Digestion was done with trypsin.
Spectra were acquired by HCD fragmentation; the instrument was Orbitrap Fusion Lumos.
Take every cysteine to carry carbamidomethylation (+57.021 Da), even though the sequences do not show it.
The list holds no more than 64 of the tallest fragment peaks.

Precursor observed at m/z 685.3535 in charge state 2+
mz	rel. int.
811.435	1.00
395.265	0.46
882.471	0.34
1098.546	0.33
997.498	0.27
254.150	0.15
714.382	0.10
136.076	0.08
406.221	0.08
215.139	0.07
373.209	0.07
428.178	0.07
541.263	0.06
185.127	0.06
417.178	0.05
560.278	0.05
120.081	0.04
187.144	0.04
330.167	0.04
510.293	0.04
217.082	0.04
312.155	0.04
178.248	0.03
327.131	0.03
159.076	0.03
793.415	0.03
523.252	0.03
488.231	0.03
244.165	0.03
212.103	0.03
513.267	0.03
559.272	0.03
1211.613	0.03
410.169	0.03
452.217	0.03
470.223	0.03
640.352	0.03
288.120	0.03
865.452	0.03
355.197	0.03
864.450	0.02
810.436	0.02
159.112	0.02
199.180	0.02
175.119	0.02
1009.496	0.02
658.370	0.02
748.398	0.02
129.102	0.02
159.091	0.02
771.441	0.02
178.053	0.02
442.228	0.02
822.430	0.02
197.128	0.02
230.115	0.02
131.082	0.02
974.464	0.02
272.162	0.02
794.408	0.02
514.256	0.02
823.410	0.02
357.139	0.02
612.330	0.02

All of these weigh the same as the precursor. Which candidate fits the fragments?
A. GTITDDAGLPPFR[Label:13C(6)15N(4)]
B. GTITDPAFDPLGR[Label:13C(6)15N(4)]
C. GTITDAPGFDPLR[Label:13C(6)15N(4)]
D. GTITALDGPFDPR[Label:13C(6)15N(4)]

GTITDAPGFDPLR[Label:13C(6)15N(4)], labeled C. Match counts for b and y ions: 9 for A, 10 for B, 14 for C and 7 for D.

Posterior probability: 99%
What each peak is: y7 (811.435); y3 (395.265); y8 (882.471); y10 (1098.546); y9 (997.498); b3-H2O (254.150); y6 (714.382); y7^2 (406.221); int(TI) (215.139); b4 (373.209); b6-H2O (541.263); y1 (185.127); int(PGFD) (417.178); imm. F (120.081); int(TI-CO) (187.144); int(ITD) (330.167); y4 (510.293); int(TD) (217.082); int(ITD-H2O) (312.155); b2 (159.076); b5 (488.231); a3 (244.165); b6 (559.272); b5-H2O (470.223); int(TDA) (288.120); y8-NH3 (865.452); b4-H2O (355.197); int(TI-H2O) (197.128); a2 (131.082); b3 (272.162); y7-NH3 (794.408)